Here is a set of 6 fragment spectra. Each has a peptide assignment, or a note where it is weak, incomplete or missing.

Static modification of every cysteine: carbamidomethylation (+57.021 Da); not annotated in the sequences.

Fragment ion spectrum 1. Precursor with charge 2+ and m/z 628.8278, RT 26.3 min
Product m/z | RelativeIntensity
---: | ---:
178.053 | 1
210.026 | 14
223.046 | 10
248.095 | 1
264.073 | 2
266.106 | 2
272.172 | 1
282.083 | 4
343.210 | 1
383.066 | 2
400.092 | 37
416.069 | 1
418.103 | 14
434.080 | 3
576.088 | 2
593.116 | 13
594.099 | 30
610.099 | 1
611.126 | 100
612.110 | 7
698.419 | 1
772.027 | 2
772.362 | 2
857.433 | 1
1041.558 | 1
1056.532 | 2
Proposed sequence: TVDNEIELAPR
ID confidence: highly likely
Marked peaks: 272.172 [y2], 343.210 [y3], 698.419 [y6], 1056.532 [y9]

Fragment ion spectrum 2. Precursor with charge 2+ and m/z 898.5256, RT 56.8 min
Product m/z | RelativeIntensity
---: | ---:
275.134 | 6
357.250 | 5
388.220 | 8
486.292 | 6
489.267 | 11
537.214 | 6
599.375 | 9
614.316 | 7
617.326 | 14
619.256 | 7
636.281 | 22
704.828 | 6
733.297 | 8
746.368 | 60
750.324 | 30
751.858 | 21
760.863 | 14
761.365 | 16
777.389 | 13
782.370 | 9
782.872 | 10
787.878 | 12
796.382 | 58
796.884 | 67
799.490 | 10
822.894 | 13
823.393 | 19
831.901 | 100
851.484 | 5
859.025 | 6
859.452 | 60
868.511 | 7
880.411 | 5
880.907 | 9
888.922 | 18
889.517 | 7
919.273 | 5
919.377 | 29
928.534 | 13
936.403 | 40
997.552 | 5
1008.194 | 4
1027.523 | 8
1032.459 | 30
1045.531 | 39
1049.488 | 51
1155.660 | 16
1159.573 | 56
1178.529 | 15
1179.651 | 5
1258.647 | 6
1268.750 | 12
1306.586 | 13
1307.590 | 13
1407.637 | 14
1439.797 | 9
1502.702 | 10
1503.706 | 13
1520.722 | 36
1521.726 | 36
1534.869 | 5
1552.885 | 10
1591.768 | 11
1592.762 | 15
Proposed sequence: LATEIINLESILELPK
ID confidence: highly likely
Marked peaks: 357.250 [y3], 486.292 [y4], 599.375 [y5], 799.490 [y7], 928.534 [y8], 1155.660 [y10], 1268.750 [y11], 868.511 [b8], 997.552 [b9], 1439.797 [b13], 1552.885 [b14], 851.484 [b8-NH3], 1179.651 [b11-H2O], 1534.869 [b14-H2O], 889.517 [prec-H2O++]

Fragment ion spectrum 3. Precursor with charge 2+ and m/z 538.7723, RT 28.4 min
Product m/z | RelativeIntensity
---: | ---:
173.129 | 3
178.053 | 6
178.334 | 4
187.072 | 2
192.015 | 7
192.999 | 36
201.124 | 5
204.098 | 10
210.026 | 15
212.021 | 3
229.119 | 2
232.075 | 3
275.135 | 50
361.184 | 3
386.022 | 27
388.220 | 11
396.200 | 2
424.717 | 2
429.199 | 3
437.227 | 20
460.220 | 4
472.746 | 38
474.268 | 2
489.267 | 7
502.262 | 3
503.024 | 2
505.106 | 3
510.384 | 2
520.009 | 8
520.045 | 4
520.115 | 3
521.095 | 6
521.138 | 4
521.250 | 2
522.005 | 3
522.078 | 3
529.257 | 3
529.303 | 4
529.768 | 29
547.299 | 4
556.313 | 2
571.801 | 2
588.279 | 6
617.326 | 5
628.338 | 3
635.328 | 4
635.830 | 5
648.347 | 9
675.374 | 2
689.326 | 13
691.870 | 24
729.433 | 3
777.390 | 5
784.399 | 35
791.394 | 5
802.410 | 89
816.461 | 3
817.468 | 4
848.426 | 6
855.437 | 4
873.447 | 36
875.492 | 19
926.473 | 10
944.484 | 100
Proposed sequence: DLAETPFQR
ID confidence: highly likely
Marked peaks: 547.299 [y4], 648.347 [y5], 777.390 [y6], 848.426 [y7], 424.717 [y7++], 229.119 [b2], 429.199 [b4], 944.484 [y8-NH3], 472.746 [y8-NH3++], 201.124 [a2], 529.768 [prec-H2O++]

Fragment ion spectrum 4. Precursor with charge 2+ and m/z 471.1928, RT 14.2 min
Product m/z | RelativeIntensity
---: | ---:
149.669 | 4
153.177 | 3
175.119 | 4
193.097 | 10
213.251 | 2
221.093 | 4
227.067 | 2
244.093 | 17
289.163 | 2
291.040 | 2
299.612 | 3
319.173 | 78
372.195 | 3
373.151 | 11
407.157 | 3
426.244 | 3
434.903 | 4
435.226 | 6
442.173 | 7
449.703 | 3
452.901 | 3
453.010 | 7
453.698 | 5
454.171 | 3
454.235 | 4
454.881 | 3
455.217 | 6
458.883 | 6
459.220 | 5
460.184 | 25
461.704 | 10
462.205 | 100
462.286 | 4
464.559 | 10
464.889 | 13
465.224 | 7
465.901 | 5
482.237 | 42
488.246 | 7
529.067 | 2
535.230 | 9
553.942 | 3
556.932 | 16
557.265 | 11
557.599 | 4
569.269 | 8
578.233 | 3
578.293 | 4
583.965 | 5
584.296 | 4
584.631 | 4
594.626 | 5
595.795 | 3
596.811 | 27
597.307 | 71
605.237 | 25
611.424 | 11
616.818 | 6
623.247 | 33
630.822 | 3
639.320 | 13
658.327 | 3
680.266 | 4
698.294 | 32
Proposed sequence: DQYDMNR
ID confidence: more likely than not
Marked peaks: 175.119 [y1], 289.163 [y2], 535.230 [y4], 698.294 [y5], 244.093 [b2], 407.157 [b3], 227.067 [b2-NH3]

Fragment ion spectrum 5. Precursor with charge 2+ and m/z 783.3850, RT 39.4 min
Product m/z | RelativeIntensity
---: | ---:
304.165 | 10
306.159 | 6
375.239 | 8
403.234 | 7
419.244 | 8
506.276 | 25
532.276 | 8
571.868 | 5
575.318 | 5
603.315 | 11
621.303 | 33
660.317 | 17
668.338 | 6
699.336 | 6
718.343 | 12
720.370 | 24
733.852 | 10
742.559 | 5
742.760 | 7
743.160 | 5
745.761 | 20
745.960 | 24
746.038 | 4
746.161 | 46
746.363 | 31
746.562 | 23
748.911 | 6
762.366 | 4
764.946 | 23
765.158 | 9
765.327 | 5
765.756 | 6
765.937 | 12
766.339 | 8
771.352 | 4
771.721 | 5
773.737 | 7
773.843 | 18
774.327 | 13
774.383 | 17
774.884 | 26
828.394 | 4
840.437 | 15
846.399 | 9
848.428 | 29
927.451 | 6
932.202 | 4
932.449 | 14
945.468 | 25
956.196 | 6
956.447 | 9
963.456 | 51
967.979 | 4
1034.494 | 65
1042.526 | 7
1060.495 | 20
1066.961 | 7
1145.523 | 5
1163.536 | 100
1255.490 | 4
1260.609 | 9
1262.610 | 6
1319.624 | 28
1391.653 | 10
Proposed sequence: VFGVEADQVDSLMR
ID confidence: almost certain
Marked peaks: 306.159 [y2], 419.244 [y3], 506.276 [y4], 621.303 [y5], 720.370 [y6], 848.428 [y7], 963.456 [y8], 1034.494 [y9], 1163.536 [y10], 1262.610 [y11], 1319.624 [y12], 660.317 [y12++], 733.852 [y13++], 304.165 [b3], 403.234 [b4], 532.276 [b5], 603.315 [b6], 718.343 [b7], 846.399 [b8], 945.468 [b9], 1060.495 [b10], 1260.609 [b12], 1391.653 [b13], 1145.523 [y10-H2O], 828.394 [b8-H2O], 927.451 [b9-H2O], 375.239 [a4], 575.318 [a6], 774.383 [prec-H2O++], 774.884 [prec-H2O++ isotope]

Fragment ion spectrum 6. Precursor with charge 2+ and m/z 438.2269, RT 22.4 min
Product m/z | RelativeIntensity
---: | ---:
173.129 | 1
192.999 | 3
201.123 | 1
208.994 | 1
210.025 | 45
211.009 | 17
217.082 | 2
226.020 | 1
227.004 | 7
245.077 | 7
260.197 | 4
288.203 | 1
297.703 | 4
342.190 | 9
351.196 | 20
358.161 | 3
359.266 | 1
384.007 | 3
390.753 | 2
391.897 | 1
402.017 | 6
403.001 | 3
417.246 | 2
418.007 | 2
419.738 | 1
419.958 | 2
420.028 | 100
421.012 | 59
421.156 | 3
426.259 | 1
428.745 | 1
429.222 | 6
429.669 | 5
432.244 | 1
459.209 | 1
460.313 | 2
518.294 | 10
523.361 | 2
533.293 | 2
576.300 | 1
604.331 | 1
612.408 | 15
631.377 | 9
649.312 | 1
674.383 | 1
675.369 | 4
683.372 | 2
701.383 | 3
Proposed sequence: DELTEIR
ID confidence: highly likely
Marked peaks: 288.203 [y2], 417.246 [y3], 518.294 [y4], 631.377 [y5], 245.077 [b2], 358.161 [b3], 459.209 [b4], 217.082 [a2], 429.222 [prec-H2O++]

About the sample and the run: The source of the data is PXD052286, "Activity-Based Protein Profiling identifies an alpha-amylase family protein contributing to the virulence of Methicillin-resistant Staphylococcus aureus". The biological material was derived from Staphylococcus aureus. The sample: strain: USA300 JE2; material: cells; medium: tryptic soy agar with 100 mM MgCl2; time: 24 h growth; extract: streptavidin enrichment of probe-labelled proteins. Proteins were subjected to digestion with trypsin. The measurements used LTQ Orbitrap as the mass spectrometer and CID for fragmentation.